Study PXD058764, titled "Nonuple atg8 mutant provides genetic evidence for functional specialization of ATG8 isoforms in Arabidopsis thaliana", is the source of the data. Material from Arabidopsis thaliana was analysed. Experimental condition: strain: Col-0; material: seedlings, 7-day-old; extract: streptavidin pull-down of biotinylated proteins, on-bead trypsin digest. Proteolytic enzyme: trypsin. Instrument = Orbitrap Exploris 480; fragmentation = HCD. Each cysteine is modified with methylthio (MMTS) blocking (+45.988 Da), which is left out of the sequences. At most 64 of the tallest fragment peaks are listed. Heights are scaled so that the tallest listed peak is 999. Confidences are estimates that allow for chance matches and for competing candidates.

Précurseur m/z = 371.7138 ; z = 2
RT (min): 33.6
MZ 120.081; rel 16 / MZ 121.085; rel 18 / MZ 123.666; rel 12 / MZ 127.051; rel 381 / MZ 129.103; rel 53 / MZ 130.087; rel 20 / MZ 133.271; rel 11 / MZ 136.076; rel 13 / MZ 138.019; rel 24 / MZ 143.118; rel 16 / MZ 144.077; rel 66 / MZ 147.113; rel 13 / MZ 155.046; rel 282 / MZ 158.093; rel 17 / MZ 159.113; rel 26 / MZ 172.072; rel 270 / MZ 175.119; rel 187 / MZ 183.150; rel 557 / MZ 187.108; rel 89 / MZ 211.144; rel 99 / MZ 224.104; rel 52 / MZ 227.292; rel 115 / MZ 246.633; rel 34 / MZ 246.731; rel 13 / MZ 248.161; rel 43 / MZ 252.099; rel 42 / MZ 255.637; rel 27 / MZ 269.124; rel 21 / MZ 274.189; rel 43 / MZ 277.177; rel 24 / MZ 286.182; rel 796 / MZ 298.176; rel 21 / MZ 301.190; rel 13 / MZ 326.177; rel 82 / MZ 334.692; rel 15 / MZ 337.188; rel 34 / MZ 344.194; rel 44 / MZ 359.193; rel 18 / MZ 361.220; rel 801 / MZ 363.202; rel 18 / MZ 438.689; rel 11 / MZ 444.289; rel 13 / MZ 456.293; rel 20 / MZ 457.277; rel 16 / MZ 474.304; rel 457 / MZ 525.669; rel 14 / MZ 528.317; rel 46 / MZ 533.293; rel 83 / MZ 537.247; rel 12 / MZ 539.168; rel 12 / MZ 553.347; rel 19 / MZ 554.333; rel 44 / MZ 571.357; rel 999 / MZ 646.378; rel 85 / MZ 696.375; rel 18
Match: GNPISVR
Confidence: 99%
Chemical formula: C31H55N11O10 | Precursor mass error: -0.4 ppm | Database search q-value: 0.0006 | Residues whose order the peaks leave open: G1-N2
Matched peaks:
MZ 120.081; rel 16; label ? / MZ 121.085; rel 18; label ? / MZ 123.666; rel 12; label ? / MZ 127.051; rel 381; label ? / MZ 129.103; rel 53; label ? / MZ 130.087; rel 20; label ? / MZ 133.271; rel 11; label ? / MZ 136.076; rel 13; label ? / MZ 138.019; rel 24; label ? / MZ 143.118; rel 16; label ? / MZ 144.077; rel 66; label a2 / MZ 147.113; rel 13; label ? / MZ 155.046; rel 282; label b2-NH3 / MZ 158.093; rel 17; label y1-NH3 / MZ 159.113; rel 26; label SV-CO internal / MZ 172.072; rel 270; label b2 / MZ 175.119; rel 187; label y1 / MZ 183.150; rel 557; label PI-CO internal / MZ 187.108; rel 89; label SV internal / MZ 211.144; rel 99; label PI internal / MZ 224.104; rel 52; label ? / MZ 227.292; rel 115; label ? / MZ 246.633; rel 34; label ? / MZ 246.731; rel 13; label ? / MZ 248.161; rel 43; label ? / MZ 252.099; rel 42; label b3-NH3 / MZ 255.637; rel 27; label ? / MZ 269.124; rel 21; label b3 / MZ 274.189; rel 43; label y2 / MZ 277.177; rel 24; label y5-H2O++ / MZ 286.182; rel 796; label y5++ / MZ 298.176; rel 21; label PIS internal / MZ 301.190; rel 13; label ? / MZ 326.177; rel 82; label ? / MZ 334.692; rel 15; label y6-NH3++ / MZ 337.188; rel 34; label ? / MZ 344.194; rel 44; label y3-NH3 / MZ 359.193; rel 18; label ? / MZ 361.220; rel 801; label y3 / MZ 363.202; rel 18; label prec-NH3++ / MZ 438.689; rel 11; label ? / MZ 444.289; rel 13; label ? / MZ 456.293; rel 20; label y4-H2O / MZ 457.277; rel 16; label y4-NH3 / MZ 474.304; rel 457; label y4 / MZ 525.669; rel 14; label ? / MZ 528.317; rel 46; label ? / MZ 533.293; rel 83; label ? / MZ 537.247; rel 12; label ? / MZ 539.168; rel 12; label ? / MZ 553.347; rel 19; label y5-H2O / MZ 554.333; rel 44; label y5-NH3 / MZ 571.357; rel 999; label y5 / MZ 646.378; rel 85; label ? / MZ 696.375; rel 18; label ?